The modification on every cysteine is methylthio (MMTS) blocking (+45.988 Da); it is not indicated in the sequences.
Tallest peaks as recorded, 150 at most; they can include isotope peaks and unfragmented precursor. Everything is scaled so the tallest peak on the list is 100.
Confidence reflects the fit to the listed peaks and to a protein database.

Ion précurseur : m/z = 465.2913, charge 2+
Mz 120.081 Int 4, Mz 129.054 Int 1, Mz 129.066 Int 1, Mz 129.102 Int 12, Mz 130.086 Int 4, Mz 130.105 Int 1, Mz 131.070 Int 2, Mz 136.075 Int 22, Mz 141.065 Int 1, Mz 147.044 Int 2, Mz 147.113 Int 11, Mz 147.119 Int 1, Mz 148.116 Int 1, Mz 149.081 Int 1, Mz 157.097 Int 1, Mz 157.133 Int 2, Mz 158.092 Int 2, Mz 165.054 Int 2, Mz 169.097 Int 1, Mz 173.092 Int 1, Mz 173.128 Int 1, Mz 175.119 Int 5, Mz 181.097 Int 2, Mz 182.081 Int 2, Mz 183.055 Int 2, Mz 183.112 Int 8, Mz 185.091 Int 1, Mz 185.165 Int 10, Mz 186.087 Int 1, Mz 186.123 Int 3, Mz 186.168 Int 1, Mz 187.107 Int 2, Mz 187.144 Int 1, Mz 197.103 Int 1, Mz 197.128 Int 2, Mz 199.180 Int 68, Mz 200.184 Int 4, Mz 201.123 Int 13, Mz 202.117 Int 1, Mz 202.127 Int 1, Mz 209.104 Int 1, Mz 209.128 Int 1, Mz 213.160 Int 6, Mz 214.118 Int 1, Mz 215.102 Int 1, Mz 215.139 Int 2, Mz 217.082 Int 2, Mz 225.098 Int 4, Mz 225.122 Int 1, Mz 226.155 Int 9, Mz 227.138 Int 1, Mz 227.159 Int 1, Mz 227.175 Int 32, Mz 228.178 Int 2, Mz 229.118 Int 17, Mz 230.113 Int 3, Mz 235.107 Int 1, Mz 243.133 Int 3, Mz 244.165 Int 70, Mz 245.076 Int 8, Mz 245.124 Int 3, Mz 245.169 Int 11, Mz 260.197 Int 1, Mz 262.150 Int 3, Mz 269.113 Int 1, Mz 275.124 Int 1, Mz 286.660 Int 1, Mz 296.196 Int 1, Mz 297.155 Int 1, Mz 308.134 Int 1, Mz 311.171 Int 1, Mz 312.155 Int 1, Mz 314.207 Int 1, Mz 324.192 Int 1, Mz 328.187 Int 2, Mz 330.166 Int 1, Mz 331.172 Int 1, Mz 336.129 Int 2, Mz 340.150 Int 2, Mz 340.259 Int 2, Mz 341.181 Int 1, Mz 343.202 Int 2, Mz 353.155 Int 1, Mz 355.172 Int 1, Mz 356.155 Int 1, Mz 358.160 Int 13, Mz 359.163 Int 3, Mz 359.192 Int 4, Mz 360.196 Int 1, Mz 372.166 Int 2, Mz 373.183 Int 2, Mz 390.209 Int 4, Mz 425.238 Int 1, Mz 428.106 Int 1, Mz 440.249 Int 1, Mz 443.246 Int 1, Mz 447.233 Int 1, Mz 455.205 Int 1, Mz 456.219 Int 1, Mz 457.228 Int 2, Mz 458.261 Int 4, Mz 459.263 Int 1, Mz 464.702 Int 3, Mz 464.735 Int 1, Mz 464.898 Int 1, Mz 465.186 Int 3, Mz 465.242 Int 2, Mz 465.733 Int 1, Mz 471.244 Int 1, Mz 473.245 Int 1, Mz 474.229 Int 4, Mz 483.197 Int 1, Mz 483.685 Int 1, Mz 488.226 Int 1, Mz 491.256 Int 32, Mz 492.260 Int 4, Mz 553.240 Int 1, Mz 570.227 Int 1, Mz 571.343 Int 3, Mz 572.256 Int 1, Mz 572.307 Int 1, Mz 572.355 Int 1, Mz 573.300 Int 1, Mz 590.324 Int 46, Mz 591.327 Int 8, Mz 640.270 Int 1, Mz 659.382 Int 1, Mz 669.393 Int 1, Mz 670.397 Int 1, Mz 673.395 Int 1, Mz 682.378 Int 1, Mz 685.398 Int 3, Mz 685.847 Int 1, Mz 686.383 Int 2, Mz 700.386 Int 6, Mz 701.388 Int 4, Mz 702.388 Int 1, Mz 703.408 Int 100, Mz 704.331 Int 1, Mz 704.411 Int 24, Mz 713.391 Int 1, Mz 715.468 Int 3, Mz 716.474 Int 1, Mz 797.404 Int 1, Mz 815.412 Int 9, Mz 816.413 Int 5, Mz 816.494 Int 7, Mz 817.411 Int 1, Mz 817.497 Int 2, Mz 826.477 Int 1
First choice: LIIVTQSR
Probability: 99%
Other candidates: none
PTMs: none; Chemical formula: C41H76N12O12; Mass error: -2.7 ppm; Cleavages seen: 7 of 7; Precursor neutral mass: 928.568 Da; Order taken from the database: none
Marked peaks:
158.092 → y(1)-NH3
173.128 → internal VT-CO
175.119 → y(1)
183.112 → internal VT-H2O
185.165 → internal IV-CO
186.168 → internal IV-CO+i
199.180 → a(2)
200.184 → a(2)+i
201.123 → internal VT
202.117 → internal TQ-CO
202.127 → internal VT+i
213.160 → internal IV
227.175 → b(2)
228.178 → b(2)+i
230.113 → internal TQ
245.124 → y(2)-NH3
262.150 → y(2)
286.660 → y(5)-H2O^2
296.196 → internal IVT-H2O
314.207 → internal IVT
340.259 → b(3)
343.202 → y(6)-H2O^2
373.183 → y(3)-NH3
390.209 → y(3)
473.245 → y(4)-H2O
474.229 → y(4)-NH3
491.256 → y(4)
492.260 → y(4)+i
573.300 → y(5)-NH3
590.324 → y(5)
591.327 → y(5)+i
685.398 → y(6)-H2O
686.383 → y(6)-NH3
703.408 → y(6)
704.411 → y(6)+i
816.494 → y(7)
817.497 → y(7)+i
Likely co-fragmented peptide: LDELVDPK (2+, m/z 464.75): y(1) 147.113, b(2) 229.118, y(2) 244.165, b(3) 358.160, y(3) 359.192, y(4) 458.261, b(4) 471.244, y(5) 571.343, y(6) 700.386, y(7) 815.412

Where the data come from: Sample origin: Marchantia polymorpha. The enzyme used for digestion was trypsin. Instrument = Orbitrap Exploris 480; fragmentation = HCD.